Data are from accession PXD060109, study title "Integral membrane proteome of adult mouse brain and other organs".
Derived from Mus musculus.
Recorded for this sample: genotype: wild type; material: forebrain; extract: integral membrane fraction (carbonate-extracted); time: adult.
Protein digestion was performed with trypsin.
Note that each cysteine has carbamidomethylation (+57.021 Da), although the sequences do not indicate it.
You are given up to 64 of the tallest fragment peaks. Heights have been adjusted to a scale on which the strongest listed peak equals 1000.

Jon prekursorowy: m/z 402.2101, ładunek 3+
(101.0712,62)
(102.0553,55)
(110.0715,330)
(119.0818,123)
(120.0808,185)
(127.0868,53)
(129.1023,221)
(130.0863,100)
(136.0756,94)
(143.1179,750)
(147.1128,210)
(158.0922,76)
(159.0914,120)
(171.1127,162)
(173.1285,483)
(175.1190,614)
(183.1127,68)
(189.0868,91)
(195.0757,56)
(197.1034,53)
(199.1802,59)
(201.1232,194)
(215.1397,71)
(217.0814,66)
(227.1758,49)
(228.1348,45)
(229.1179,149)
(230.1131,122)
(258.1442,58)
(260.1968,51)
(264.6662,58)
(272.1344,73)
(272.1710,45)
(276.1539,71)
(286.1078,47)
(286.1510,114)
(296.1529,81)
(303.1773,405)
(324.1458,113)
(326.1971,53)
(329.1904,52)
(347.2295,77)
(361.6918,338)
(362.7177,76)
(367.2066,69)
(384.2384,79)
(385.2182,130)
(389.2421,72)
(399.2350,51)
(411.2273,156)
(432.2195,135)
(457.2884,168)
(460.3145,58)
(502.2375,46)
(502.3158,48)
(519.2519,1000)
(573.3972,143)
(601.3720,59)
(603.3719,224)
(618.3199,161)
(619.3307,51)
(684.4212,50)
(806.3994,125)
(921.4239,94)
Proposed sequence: GIIDSTVSEQR
How sure: almost certain
Intensity explained: 40%
Taxon: Mus musculus
Measured neutral mass: 1203.608 Da
Order not fixed by the main ion series: G1-I2, S5-T6
Assignments: {"y1": 175.1190, "y2": 303.1773, "y3": 432.2195, "y4": 519.2519, "y5": 618.3199, "y7": 806.3994, "y8": 921.4239, "b2": 171.1127, "y1-NH3": 158.0922, "y2-NH3": 286.1510, "a2": 143.1179, "imm. Q": 101.0712, "imm. E": 102.0553}